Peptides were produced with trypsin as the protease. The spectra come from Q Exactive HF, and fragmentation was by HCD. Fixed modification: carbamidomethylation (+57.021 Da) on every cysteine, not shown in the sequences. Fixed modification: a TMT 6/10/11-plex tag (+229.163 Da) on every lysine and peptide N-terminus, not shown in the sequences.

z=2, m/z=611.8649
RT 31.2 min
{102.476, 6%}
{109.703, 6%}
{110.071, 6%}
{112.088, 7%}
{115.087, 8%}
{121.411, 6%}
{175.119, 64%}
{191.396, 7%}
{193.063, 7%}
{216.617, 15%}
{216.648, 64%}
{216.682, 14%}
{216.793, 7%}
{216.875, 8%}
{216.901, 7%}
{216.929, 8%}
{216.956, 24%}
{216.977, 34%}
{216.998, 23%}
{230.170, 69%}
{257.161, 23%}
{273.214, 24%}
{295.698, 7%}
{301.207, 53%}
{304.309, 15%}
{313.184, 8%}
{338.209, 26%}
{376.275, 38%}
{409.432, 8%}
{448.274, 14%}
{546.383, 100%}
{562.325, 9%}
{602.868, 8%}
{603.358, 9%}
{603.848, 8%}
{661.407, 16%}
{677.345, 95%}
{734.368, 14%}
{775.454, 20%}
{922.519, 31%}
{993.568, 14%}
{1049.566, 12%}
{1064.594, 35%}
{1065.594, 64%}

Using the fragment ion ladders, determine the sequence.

In neutral form, the 2+ precursor at m/z 611.8649 has a mass of 1221.715 Da.

Series: y; read from: C-terminus; start: water plus a proton (19.018):
y1 376.275: +357.257 = K(+229.16)
y3 546.383: +170.108 = tentatively A + V, or G + L/I, order unknown
y4 661.407: +115.024 = D
y5 775.454: +114.047 = N
y6 922.519: +147.065 = F
Taking the last y ion from MH+ leaves 300.20 = A with the terminal +229.16

b ladder (N-terminus first), start = proton (1.007):
b1 301.207: +300.200 = A with the terminal +229.16
b2 448.274: +147.067 = F
b3 562.325: +114.051 = N
b4 677.345: +115.020 = D
b5 734.368: +57.023 = G
MH+ minus water minus the last b ion: 470.34 = tentatively K(+229.16) + L/I, order unknown

Across the two ladders, b 734.368 to the complement of y 376.275: 113.09 = L/I

The matched peptide is AFNDGLK, calculated mass 1221.712 Da. Caveat: nothing in these steps tells L from I.

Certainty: 0.99
Peak assignments:
y1 +K: 376.275
y3 +GL: 546.383
y4 +D: 661.407
y5 +N: 775.454
y6 +F: 922.519
b1 +A: 301.207
b2 +F: 448.274
b3 +N: 562.325
b4 +D: 677.345
b5 +G: 734.368
a1: 273.214
intact tag: 230.170